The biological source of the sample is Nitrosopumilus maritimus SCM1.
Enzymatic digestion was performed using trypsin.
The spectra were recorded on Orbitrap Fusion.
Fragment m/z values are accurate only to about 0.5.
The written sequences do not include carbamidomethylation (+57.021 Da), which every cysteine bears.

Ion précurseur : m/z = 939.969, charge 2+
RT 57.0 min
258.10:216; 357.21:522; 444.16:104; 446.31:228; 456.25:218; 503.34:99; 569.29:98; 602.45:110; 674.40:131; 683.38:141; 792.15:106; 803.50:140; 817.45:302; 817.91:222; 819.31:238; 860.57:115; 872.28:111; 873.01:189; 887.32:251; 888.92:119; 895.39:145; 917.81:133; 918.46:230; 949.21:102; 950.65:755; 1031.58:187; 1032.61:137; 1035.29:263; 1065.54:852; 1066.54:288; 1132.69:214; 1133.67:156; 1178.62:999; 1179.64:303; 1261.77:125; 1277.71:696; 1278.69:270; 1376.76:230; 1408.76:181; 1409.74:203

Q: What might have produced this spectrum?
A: ASSPCVVIFDELDSLAR
How sure: firm

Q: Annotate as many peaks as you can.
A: y(4) 446.31, b(5) 503.34, b(6) 602.45, y(6) 674.40, b(7)-H2O 683.38, y(7) 803.50, y(14)++ 817.45, y(8) 918.46, y(9) 1065.54, y(9) M+1 1066.54, y(10) 1178.62, y(10) M+1 1179.64, y(11) 1277.71, y(11) M+1 1278.69, y(12) 1376.76

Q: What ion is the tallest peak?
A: Ion y(10) is the peak at m/z 1178.62: the last 10 residues (IFDELDSLAR), charge 1+.

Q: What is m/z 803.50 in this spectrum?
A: m/z 803.50 is identified as y(7), representing the last 7 residues (ELDSLAR), charge 1+.

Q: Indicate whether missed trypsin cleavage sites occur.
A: Count: 0.